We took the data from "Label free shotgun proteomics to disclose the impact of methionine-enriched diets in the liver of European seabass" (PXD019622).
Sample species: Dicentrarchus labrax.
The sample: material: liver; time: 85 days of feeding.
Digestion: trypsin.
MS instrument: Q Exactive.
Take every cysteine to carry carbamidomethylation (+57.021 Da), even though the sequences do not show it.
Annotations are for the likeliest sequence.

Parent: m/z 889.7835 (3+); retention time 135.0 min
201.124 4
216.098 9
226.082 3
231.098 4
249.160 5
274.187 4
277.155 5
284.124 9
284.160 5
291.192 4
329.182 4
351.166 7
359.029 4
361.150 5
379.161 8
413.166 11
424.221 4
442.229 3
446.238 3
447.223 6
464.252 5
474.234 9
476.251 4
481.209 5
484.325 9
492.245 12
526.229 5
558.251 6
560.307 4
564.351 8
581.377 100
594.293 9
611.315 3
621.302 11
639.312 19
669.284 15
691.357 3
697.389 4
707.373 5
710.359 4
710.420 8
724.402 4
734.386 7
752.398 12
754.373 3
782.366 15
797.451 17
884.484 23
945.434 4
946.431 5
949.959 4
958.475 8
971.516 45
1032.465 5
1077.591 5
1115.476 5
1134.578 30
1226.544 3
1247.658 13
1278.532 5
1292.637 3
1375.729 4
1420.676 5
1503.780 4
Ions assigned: b_3 = 216.098, int. YL-CO = 249.160, y_2 = 274.187, int. YL = 277.155, int. PGE = 284.124, y_5++ = 291.192, a_4 = 351.166, b_4-H2O = 361.150, b_4 = 379.161, int. PGEE = 413.166, int. YLF = 424.221, a_5 = 464.252, b_5-H2O = 474.234, int. AQLY = 476.251, y_4 = 484.325, b_5 = 492.245, y_5-NH3 = 564.351, y_5 = 581.377, a_6 = 611.315, b_6-H2O = 621.302, b_6 = 639.312, y_6 = 710.420, a_7 = 724.402, b_7-H2O = 734.386, b_7 = 752.398, y_7 = 797.451, y_8 = 884.484, y_18-NH3++ = 949.959, y_18++ = 958.475, y_9 = 971.516, y_10 = 1134.578, y_11 = 1247.658, y_12 = 1375.729, b_14 = 1420.676, y_14 = 1503.780
Match: SGAYLFLPGEEGAQLYSSSEPPLVR
Confidence in the match: high, 99%
PTMs: none; Chemical formula: C121H183N29O39; Monoisotopic mass: 2666.3228 Da; Matched intensity: 74%; Protein: Alpha-mannosidase (man2a1, A0A8P4K163); Protein positions: 803-827; Taxon: Dicentrarchus labrax